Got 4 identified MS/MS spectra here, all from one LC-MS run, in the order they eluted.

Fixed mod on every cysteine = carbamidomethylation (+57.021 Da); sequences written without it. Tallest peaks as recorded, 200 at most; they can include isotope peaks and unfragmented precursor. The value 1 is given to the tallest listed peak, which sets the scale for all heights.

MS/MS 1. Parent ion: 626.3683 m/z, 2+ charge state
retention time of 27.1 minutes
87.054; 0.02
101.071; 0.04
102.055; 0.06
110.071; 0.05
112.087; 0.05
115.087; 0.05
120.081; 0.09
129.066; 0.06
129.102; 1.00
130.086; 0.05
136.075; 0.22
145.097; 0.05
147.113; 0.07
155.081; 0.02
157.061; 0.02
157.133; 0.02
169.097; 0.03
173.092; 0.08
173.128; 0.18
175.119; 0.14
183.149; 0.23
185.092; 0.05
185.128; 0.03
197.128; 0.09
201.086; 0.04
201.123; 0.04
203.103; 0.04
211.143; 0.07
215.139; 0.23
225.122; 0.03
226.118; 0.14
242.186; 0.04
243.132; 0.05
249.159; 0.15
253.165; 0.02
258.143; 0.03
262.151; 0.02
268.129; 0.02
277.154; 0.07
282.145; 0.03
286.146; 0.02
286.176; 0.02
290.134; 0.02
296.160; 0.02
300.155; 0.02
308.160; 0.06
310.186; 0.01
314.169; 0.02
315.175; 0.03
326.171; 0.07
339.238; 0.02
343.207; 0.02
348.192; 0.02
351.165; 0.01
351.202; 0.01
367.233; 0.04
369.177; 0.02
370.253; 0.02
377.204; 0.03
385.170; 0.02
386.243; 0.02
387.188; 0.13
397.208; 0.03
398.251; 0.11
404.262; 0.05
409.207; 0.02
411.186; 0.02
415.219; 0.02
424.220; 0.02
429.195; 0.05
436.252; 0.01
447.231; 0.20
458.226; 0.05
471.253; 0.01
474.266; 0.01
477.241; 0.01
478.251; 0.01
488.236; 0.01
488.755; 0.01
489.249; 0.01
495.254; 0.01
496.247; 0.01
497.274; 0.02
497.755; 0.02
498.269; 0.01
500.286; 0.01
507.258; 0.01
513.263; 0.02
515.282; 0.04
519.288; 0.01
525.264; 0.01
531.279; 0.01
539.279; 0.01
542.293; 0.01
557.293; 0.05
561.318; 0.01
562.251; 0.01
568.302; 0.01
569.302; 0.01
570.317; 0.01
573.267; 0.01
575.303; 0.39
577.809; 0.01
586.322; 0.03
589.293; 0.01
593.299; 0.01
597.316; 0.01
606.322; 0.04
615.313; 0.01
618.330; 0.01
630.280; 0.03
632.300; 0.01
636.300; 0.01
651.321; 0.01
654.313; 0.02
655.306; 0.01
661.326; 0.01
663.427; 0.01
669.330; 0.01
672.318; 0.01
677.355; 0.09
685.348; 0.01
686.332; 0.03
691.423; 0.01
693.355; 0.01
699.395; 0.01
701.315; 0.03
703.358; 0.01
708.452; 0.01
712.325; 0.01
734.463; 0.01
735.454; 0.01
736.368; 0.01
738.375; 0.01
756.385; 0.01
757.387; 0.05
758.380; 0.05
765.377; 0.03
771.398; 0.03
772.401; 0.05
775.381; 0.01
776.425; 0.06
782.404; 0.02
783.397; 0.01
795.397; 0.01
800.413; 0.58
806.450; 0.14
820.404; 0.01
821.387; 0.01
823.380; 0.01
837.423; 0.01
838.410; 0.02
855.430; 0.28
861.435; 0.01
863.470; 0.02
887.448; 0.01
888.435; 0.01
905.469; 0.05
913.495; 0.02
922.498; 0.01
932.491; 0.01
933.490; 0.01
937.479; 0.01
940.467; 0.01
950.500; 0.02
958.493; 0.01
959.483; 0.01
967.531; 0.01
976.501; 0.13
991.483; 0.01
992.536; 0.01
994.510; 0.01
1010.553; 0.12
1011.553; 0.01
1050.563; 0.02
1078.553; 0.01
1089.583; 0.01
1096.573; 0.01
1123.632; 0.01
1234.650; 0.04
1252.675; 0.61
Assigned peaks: 147.113 y1 +K, 377.204 y3 +TE, 478.251 y4 +T, 575.303 y5 +P, 703.358 y6 +Q, 800.413 y7 +P, 913.495 y8 +I, 1010.553 y9 +P, 242.186 b2 +LK, 339.238 b3 +P, 129.102 y1-H2O, 130.086 y1-NH3, 258.143 y2-H2O, 557.293 y5-H2O, 685.348 y6-H2O, 686.332 y6-NH3, 782.404 y7-H2O, 783.397 y7-NH3, 992.536 y9-H2O, 561.318 y10-NH3^2, 101.071 imm Q, 102.055 imm E, 1011.553 y9+i
Likeliest peptide: LKPIPQPTTEK 99%
Probably mixed in: AGLRPPVDGSQR (2+), giving 129.066 b2, 175.119 y1, 398.251 b4, 447.231 y4, 661.326 y6, 691.423 b7, 758.380 y7, 806.450 b8, 855.430 y8, 863.470 b9, 950.500 b10

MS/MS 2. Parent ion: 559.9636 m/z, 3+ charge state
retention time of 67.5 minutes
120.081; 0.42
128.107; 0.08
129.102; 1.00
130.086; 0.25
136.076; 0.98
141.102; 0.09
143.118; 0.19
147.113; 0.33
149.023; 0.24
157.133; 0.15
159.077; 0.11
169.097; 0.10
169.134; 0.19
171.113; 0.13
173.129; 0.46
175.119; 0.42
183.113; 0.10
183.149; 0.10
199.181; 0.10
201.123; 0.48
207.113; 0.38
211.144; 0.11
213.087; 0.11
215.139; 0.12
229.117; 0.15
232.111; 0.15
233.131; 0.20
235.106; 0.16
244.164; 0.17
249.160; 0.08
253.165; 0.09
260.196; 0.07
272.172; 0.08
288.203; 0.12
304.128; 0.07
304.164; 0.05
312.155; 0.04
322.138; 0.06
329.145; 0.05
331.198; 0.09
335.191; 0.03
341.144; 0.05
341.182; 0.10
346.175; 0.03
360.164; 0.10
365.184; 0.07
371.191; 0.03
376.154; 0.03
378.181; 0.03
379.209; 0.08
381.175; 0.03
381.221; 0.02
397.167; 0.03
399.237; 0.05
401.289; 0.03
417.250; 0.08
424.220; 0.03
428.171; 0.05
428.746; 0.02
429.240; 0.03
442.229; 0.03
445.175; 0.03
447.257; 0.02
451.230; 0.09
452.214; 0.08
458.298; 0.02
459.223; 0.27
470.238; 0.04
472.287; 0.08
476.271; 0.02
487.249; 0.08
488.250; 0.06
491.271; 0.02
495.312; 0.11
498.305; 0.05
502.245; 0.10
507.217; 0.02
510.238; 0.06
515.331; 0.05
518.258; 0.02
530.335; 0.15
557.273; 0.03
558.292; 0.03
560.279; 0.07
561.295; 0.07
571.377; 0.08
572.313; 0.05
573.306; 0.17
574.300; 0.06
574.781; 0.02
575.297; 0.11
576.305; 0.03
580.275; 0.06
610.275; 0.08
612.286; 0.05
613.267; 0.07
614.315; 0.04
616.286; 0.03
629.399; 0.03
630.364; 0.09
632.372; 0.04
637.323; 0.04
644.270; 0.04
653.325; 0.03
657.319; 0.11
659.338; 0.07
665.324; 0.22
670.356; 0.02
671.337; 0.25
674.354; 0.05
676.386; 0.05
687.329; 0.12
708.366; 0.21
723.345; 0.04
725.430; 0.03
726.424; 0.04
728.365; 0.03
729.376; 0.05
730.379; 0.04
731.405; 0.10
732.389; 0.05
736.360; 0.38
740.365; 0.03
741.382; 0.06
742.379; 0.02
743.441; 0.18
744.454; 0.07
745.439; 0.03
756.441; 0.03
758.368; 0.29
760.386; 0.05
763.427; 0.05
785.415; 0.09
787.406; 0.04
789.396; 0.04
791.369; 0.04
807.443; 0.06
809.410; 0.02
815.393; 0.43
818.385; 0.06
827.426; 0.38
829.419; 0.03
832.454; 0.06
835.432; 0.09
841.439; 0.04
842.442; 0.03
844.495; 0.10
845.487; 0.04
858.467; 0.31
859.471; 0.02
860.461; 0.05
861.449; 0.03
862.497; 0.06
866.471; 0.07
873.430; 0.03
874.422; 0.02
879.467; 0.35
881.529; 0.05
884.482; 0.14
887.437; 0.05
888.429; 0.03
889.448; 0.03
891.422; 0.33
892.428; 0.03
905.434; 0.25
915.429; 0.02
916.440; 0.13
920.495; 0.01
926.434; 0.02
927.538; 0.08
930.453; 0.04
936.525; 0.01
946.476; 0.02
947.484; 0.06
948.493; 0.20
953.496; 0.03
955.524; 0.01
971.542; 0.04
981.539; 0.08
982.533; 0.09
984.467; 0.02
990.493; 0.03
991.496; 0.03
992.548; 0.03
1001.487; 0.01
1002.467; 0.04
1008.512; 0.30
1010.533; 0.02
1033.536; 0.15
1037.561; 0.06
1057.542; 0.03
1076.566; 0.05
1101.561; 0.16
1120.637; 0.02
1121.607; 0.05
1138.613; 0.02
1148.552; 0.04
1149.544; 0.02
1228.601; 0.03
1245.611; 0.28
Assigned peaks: 175.119 y1 +R, 304.164 y2 +E, 417.250 y3 +I, 530.335 y4 +L, 629.399 y5 +V, 743.441 y6 +N, 858.467 y7 +D, 399.237 y3-H2O, 725.430 y6-H2O, 841.439 y7-NH3, 842.442 y7-NH3+i, 859.471 y7+i
Likeliest peptide: KCMRMIDNVLIER 90%

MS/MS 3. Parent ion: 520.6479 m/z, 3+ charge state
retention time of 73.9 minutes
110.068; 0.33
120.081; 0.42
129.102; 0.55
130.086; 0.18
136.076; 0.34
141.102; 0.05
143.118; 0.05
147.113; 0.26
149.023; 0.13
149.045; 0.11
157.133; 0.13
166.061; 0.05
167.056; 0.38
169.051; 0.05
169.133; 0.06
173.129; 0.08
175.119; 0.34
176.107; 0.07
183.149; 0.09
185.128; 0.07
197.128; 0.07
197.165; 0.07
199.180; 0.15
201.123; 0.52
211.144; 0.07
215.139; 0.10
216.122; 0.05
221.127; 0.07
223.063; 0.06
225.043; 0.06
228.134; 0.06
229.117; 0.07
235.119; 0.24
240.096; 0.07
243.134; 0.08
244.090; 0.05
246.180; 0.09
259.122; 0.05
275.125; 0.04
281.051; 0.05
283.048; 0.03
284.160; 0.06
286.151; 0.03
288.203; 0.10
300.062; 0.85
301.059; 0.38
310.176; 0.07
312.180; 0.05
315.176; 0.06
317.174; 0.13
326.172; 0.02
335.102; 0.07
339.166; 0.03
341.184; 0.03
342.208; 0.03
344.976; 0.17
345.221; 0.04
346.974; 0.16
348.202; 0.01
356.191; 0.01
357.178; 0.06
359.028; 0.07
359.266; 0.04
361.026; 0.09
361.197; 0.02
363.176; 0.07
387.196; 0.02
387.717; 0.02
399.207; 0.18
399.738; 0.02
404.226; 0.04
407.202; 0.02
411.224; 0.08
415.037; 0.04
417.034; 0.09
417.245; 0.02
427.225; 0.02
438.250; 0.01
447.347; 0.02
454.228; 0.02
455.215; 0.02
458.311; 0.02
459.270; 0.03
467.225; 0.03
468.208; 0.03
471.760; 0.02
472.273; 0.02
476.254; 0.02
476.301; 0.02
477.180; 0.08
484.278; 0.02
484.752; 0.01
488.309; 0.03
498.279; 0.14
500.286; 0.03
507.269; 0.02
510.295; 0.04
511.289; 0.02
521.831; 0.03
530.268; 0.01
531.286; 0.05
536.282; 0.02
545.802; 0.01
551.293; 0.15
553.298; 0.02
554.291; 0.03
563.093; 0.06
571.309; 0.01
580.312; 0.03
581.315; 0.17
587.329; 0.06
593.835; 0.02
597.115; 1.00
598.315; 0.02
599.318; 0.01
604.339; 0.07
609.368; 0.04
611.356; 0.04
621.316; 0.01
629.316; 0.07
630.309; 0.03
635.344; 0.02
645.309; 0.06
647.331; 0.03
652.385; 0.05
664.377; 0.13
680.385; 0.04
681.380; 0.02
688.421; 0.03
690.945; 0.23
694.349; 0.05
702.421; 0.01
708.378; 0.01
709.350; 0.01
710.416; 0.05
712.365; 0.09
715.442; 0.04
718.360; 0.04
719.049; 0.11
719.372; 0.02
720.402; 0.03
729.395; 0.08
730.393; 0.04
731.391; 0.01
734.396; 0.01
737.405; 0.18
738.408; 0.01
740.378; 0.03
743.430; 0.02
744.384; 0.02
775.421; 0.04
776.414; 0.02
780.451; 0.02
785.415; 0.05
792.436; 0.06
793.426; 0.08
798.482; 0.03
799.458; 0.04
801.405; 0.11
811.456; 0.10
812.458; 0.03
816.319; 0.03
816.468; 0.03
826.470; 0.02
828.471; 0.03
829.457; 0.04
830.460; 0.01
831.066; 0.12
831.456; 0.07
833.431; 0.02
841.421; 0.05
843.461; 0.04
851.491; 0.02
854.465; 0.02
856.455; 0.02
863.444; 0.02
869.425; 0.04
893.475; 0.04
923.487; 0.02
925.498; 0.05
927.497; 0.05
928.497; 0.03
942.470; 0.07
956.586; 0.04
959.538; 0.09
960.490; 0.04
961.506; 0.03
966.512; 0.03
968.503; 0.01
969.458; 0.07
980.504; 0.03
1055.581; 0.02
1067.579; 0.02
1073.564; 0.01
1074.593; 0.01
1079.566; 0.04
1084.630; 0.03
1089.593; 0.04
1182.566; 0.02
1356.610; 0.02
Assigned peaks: 147.113 y1 +K, 246.180 y2 +V, 359.266 y3 +I, 488.309 y4 +E, 715.442 y6 +NL, 956.586 y8 +LQ, 1084.630 y9 +Q, 611.356 y10^2 +H, 476.301 b4, 959.538 b8, 129.102 y1-H2O, 130.086 y1-NH3, 826.470 y7-NH3, 459.270 b4-NH3, 587.329 b5-NH3, 828.471 b7-NH3, 471.760 b8-NH3^2, 1055.581 b9-NH3
Likeliest peptide: KLPHQLQNLEIVK 90%

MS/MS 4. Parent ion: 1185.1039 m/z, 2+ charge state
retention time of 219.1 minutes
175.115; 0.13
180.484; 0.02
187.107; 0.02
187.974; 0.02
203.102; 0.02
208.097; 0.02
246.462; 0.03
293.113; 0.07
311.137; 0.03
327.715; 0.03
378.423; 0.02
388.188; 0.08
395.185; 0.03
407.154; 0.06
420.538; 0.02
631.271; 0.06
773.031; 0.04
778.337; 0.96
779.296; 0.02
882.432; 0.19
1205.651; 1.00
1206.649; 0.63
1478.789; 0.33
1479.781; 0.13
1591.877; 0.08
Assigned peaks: 882.432 y8, 1205.651 y11 +PLL, 1478.789 y14 +SSV, 1591.877 y15 +L, 388.188 b3 +(-17.03)-QLY, 631.271 b5 +EN, 778.337 b6 +F, 208.097 b2-NH3, 187.107 int SV, 293.113 int YE, 407.154 int YEN, 1206.649 y11+i, 1479.781 y14+i
Likeliest peptide: (-17.03)-QLYENFLSSVPLLGSLSAYER 90%

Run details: The sample comes from Schistosoma mansoni. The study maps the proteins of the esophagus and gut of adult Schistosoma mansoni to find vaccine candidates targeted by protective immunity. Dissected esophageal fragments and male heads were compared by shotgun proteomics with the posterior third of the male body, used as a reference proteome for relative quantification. The sample: material: male head; time: adult, 45 days after mouse infection; sex: male. The protein sample was treated with trypsin for digestion.